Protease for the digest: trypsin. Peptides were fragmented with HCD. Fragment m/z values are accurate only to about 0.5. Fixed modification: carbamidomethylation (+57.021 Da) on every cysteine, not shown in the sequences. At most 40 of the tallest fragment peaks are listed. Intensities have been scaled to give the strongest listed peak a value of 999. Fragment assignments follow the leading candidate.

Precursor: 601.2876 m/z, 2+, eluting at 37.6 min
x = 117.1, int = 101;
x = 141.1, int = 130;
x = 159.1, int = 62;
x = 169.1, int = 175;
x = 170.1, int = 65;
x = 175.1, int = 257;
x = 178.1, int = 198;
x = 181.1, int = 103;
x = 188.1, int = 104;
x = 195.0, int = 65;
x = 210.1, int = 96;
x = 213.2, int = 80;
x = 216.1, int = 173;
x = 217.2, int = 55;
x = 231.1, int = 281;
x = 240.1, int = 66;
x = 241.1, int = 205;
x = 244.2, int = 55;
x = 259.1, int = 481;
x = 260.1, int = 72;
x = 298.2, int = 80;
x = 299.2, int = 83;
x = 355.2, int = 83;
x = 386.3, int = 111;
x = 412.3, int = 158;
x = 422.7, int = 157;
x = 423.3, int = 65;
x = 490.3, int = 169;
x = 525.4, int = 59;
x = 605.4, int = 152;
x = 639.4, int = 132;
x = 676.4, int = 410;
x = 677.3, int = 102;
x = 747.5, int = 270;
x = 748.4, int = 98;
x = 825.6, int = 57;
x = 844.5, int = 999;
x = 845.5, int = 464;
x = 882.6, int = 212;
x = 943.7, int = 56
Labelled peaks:
175.1  y1
231.1  a2
241.1  b2-18
259.1  b2
422.7  y8^2+
490.3  y4
605.4  y5
676.4  y6
677.3  y6 isotope
747.5  y7
748.4  y7 isotope
825.6  b8
844.5  y8
845.5  y8 isotope
943.7  y9
Call: EEVPAADLSDR
P(correct): 0.99
Modified residues: none
Calculated mass: 1200.5622 Da
Error: -1.3 ppm
Cleavages seen: 8 of 10
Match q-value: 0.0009
Neutral mass: 1200.561 Da